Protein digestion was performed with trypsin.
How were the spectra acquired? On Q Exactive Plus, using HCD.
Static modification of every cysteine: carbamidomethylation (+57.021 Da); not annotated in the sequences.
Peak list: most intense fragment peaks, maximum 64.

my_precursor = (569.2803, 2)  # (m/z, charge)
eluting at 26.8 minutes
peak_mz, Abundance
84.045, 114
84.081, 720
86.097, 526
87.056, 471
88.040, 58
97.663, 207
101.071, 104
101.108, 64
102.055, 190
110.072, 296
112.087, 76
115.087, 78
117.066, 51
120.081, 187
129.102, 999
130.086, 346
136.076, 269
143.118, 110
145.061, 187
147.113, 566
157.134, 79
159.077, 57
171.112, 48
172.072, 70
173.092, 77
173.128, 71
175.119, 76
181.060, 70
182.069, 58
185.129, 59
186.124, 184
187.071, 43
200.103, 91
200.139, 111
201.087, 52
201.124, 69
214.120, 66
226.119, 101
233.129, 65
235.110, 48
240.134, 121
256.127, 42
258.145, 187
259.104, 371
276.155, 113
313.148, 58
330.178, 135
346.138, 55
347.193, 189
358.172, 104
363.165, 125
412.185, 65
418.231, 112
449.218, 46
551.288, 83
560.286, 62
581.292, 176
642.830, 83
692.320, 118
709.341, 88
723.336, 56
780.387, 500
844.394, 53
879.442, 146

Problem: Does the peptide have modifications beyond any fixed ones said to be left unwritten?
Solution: Nope.

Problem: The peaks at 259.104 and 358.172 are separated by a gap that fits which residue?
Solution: The difference is 99.068, which corresponds to valine (V), residue mass 99.068.

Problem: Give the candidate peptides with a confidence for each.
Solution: SGNVAQYAAEK
ID confidence: 99%

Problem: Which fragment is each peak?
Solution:
imm. E-H2O	84.045
imm. K-NH3	84.081
imm. N	87.056
imm. Q	101.071
imm. K	101.108
imm. E	102.055
a2	117.066
y1-H2O	129.102
y1-NH3	130.086
imm. Y	136.076
b2	145.061
y1	147.113
y2-H2O	258.145
b3	259.104
y2	276.155
a4	330.178
y3	347.193
b4	358.172
int. AQY	363.165
b5-NH3	412.185
y4	418.231
y5	581.292
y6-NH3	692.320
y7	780.387
b9-H2O	844.394